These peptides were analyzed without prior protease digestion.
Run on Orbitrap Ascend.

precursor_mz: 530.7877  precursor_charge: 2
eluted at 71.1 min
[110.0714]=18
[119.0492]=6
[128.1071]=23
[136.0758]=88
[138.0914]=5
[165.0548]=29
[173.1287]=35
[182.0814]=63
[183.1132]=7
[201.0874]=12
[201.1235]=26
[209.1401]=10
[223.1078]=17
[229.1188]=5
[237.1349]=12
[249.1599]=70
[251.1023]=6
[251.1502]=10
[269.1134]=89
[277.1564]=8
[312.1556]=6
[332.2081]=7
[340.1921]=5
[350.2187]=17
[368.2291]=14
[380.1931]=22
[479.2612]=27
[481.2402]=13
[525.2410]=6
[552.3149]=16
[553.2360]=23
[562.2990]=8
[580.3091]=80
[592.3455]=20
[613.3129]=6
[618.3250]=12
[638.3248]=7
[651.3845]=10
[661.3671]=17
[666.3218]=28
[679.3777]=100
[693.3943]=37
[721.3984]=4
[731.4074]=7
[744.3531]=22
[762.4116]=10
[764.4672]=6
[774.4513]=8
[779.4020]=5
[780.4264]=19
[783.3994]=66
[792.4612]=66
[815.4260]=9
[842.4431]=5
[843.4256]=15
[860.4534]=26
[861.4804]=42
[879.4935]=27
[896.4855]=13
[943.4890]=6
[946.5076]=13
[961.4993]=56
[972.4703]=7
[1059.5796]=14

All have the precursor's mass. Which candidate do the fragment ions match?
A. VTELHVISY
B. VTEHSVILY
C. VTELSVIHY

(A)
Ion types: b and y; matched: 12 for A, 6 for B and 7 for C.

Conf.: high, 99%
Labelled peaks:
110.0714	imm(H)
136.0758	imm(Y)
173.1287	a2
182.0814	y1
183.1132	b2-H2O
201.1235	b2
209.1401	HV-CO internal
237.1349	HV internal
251.1023	y2-H2O
251.1502	LH internal
269.1134	y2
312.1556	b3-H2O
340.1921	b6++
350.2187	LHV internal
380.1931	ELH internal
479.2612	ELHV internal
481.2402	TELH internal
552.3149	a5
562.2990	b5-H2O
580.3091	b5
618.3250	y5
651.3845	a6
661.3671	b6-H2O
679.3777	b6
731.4074	y6
764.4672	a7
774.4513	b7-H2O
792.4612	b7
842.4431	y7-H2O
860.4534	y7
861.4804	b8-H2O
879.4935	b8
943.4890	y8-H2O
961.4993	y8